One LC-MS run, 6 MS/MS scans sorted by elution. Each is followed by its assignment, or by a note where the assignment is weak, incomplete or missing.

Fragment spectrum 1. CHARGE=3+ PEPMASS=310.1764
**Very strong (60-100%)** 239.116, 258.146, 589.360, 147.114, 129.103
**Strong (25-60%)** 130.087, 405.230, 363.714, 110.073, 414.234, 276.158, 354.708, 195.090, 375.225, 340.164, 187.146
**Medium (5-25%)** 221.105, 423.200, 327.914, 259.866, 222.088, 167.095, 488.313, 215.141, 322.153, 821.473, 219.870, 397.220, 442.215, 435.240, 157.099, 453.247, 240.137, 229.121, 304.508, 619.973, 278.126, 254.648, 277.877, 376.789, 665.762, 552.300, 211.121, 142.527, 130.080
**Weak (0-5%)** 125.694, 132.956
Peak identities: 147.114 y1 | 276.158 y2 | 375.225 y3 | 488.313 y4 | 589.360 y5 | 363.714 y6²⁺ | 414.234 y7²⁺ | 340.164 b3 | 129.103 y1-H2O | 130.087 y1-NH3 | 258.146 y2-H2O | 354.708 y6-H2O²⁺ | 405.230 y7-H2O²⁺ | 322.153 b3-H2O | 423.200 b4-H2O | 187.146 internal TL-CO | 211.121 internal TH-CO | 215.141 internal TL | 221.105 internal TH-H2O | 229.121 internal VE | 239.116 internal TH | 453.247 internal THTL | 110.073 imm H
Match: TTHTLVEK
Estimated probability: 0.99
Modifications: none
Precursor mass error: +5.2 ppm
Bonds covered: 7 of 7
Source protein: 4-hydroxyphenylpyruvate dioxygenase (HPD, P32754)
Taxon: Homo sapiens
Stretches of unproven order: none

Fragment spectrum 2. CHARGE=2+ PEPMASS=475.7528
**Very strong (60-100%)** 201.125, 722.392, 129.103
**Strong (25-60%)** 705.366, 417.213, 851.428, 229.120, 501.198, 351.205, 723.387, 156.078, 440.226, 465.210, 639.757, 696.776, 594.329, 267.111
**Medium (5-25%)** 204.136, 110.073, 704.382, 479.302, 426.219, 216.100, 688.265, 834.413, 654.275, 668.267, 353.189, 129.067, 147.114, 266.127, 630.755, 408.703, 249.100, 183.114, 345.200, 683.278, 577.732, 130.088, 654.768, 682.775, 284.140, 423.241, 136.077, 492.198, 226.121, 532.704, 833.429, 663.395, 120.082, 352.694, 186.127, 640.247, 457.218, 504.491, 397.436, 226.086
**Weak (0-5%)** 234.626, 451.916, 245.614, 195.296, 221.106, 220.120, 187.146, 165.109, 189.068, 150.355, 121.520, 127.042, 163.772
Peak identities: 147.114 y1 | 204.136 y2 | 351.205 y3 | 479.302 y4 | 594.329 y5 | 722.392 y6 | 851.428 y7 | 426.219 y7²⁺ | 229.120 b2 | 129.103 y1-H2O | 130.088 y1-NH3 | 186.127 y2-H2O | 704.382 y6-H2O | 705.366 y6-NH3 | 352.694 y6-H2O²⁺ | 353.189 y6-NH3²⁺ | 833.429 y7-H2O | 834.413 y7-NH3 | 417.213 y7-H2O²⁺ | 201.125 a2 | 120.082 imm F
Match: VEQDKFGK
Estimated probability: 0.99
Modifications: none
Precursor mass error: +4.4 ppm
Bonds covered: 7 of 7
Source protein: 4-hydroxyphenylpyruvate dioxygenase (HPD, P32754)
Taxon: Homo sapiens
Stretches of unproven order: none

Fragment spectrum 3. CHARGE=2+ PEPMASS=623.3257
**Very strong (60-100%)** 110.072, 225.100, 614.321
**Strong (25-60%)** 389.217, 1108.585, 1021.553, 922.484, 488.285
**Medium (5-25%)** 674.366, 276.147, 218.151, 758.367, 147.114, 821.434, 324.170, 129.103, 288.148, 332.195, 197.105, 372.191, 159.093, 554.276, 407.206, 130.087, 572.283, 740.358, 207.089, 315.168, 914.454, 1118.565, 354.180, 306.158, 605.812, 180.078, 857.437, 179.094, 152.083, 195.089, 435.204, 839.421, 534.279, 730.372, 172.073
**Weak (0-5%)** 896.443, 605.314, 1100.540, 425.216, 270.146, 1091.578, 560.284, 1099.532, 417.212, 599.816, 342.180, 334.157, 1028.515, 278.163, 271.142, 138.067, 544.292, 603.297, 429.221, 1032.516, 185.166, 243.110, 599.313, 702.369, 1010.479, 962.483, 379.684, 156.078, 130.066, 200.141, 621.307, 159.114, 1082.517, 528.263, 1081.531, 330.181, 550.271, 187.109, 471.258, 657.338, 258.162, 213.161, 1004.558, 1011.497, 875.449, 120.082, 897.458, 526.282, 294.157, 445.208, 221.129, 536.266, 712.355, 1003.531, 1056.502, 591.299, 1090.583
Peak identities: 147.114 y1 | 218.151 y2 | 332.195 y3 | 389.217 y4 | 488.285 y5 | 674.366 y6 | 821.434 y7 | 922.484 y8 | 1021.553 y9 | 1108.585 y10 | 225.100 b2 | 324.170 b3 | 425.216 b4 | 572.283 b5 | 758.367 b6 | 379.684 b6²⁺ | 857.437 b7 | 429.221 b7²⁺ | 914.454 b8 | 1099.532 b10 | 550.271 b10²⁺ | 129.103 y1-H2O | 130.087 y1-NH3 | 200.141 y2-H2O | 315.168 y3-NH3 | 372.191 y4-NH3 | 471.258 y5-NH3 | 657.338 y6-NH3 | 1003.531 y9-H2O | 1090.583 y10-H2O | 207.089 b2-H2O | 306.158 b3-H2O | 407.206 b4-H2O | 554.276 b5-H2O | 740.358 b6-H2O | 839.421 b7-H2O | 896.443 b8-H2O | 1010.479 b9-H2O | 1081.531 b10-H2O | 1082.517 b10-NH3 | 197.105 a2 | 544.292 a5 | 730.372 a6 | 614.321 precursor-H2O²⁺ | 159.114 internal SV-CO | 172.073 internal GN | 187.109 internal SV | 243.110 internal GNA | 271.142 internal VGN | 334.157 internal FW | 342.180 internal VGNA | 435.204 internal TFW | 110.072 imm H | 120.082 imm F | 159.093 imm W | 1100.540 b10 iso1
Match: HSVTFWVGNAK
Estimated probability: 0.99
Modifications: none
Precursor mass error: +5.3 ppm
Bonds covered: 10 of 10
Source protein: 4-hydroxyphenylpyruvate dioxygenase (HPD, P32754)
Taxon: Homo sapiens
Stretches of unproven order: none

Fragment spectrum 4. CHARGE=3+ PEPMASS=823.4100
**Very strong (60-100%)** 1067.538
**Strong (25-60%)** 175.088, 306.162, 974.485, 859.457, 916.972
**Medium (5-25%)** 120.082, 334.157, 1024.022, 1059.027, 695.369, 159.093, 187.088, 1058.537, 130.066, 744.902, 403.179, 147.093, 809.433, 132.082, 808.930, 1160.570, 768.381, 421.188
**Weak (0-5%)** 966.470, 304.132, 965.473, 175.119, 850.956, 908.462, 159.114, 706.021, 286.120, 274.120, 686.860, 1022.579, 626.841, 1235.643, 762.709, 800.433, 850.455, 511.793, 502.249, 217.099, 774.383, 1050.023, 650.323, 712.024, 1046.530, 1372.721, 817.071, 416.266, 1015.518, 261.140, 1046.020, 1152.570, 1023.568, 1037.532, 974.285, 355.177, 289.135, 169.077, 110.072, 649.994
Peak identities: 1023.568 y9 | 809.433 y14²⁺ | 774.383 y20³⁺ | 334.157 b2 | 421.188 b3 | 1235.643 y11-H2O | 1372.721 y12-H2O | 686.860 y12-H2O²⁺ | 800.433 y14-H2O²⁺ | 850.956 y15-H2O²⁺ | 908.462 y16-H2O²⁺ | 966.470 y17-NH3²⁺ | 1015.518 y18-H2O²⁺ | 1059.027 y19-H2O²⁺ | 1152.570 y20-NH3²⁺ | 403.179 b3-H2O | 502.249 b4-H2O | 306.162 a2 | 110.072 imm H | 120.082 imm F | 159.093 imm W
Match: FWSVDDTQVHTEYSSLRSIVV
Estimated probability: 0.60
Close rivals: something else 0.40

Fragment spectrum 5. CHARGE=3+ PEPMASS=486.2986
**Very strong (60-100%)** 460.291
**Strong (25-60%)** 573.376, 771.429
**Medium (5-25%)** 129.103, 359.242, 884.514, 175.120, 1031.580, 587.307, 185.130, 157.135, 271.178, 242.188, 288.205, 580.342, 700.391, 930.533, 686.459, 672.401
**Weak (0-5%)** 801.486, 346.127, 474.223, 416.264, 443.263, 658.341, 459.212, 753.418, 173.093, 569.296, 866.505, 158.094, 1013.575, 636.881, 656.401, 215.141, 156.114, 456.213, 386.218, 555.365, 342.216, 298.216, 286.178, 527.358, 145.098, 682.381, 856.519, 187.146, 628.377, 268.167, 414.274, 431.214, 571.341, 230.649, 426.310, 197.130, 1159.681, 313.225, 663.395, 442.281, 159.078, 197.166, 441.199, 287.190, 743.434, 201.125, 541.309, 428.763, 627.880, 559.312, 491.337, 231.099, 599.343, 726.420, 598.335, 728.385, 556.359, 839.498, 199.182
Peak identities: 175.120 y1 | 288.205 y2 | 359.242 y3 | 460.291 y4 | 230.649 y4²⁺ | 573.376 y5 | 287.190 y5²⁺ | 686.459 y6 | 801.486 y7 | 930.533 y8 | 1031.580 y9 | 1159.681 y10 | 580.342 y10²⁺ | 636.881 y11²⁺ | 672.401 y12²⁺ | 185.130 b2 | 298.216 b3 | 426.310 b4 | 527.358 b5 | 656.401 b6 | 771.429 b7 | 386.218 b7²⁺ | 884.514 b8 | 158.094 y1-NH3 | 271.178 y2-NH3 | 342.216 y3-NH3 | 442.281 y4-H2O | 443.263 y4-NH3 | 555.365 y5-H2O | 1013.575 y9-H2O | 571.341 y10-H2O²⁺ | 627.880 y11-H2O²⁺ | 663.395 y12-H2O²⁺ | 753.418 b7-H2O | 866.505 b8-H2O | 541.309 b10-NH3²⁺ | 157.135 a2 | 743.434 a7 | 856.519 a8 | 145.098 internal TA-CO | 173.093 internal TA | 187.146 internal IT-CO | 197.130 internal IT-H2O | 215.141 internal IT | 231.099 internal TE | 242.188 internal LK | 268.167 internal ITA-H2O | 286.178 internal ITA | 313.225 internal ALK | 346.127 internal TED | 414.274 internal ALKT | 459.212 internal TEDI | 474.223 internal KTED | 628.377 y11-H2O²⁺ iso1
Match: IALKTEDIITAIR
Estimated probability: 0.99
Modifications: none
Precursor mass error: +5.4 ppm
Bonds covered: 12 of 12
Source protein: 4-hydroxyphenylpyruvate dioxygenase (HPD, P32754)
Taxon: Homo sapiens
Stretches of unproven order: none

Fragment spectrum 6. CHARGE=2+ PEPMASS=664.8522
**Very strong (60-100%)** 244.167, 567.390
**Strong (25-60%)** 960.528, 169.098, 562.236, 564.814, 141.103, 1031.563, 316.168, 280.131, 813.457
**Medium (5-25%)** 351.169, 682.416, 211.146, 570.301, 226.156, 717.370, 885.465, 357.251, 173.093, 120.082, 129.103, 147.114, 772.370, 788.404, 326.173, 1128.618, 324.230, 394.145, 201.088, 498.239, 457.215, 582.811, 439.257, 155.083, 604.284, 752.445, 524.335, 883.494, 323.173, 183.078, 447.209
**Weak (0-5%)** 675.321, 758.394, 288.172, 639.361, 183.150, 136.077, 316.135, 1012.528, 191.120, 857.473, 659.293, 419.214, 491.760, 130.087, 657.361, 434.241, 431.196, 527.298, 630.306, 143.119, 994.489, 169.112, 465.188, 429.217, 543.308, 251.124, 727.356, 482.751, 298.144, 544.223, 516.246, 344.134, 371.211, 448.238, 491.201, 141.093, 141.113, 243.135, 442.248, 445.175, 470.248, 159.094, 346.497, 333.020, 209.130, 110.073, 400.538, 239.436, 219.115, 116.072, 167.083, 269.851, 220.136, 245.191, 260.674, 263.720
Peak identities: 147.114 y1 | 244.167 y2 | 357.251 y3 | 567.390 y5 | 682.416 y6 | 813.457 y7 | 960.528 y8 | 1031.563 y9 | 1128.618 y10 | 564.814 y10²⁺ | 201.088 b2 | 298.144 b3 | 516.246 b5 | 129.103 y1-H2O | 130.087 y1-NH3 | 226.156 y2-H2O | 183.078 b2-H2O | 280.131 b3-H2O | 351.169 b4-H2O | 498.239 b5-H2O | 173.093 a2 | 141.103 internal AP-CO | 169.098 internal AP | 183.150 internal PL-CO | 191.120 internal AF-CO | 211.146 internal PL | 219.115 internal AF | 316.168 internal PAF | 324.230 internal PLL | 326.173 internal DPL | 394.145 internal FMD | 439.257 internal DPLL | 447.209 internal PAFM | 457.215 internal MDPL | 491.201 internal FMDP | 562.236 internal PAFMD | 659.293 internal PAFMDP | 120.082 imm F
Match: EAPAFMDPLLPK
Estimated probability: 0.99
Modifications: none
Precursor mass error: +3.9 ppm
Bonds covered: 9 of 11
Source protein: 4-hydroxyphenylpyruvate dioxygenase (HPD, P32754)
Taxon: Homo sapiens
Stretches of unproven order: E1-A2, P8-L9

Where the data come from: This sample is of Homo sapiens origin. The fragments were produced by HCD.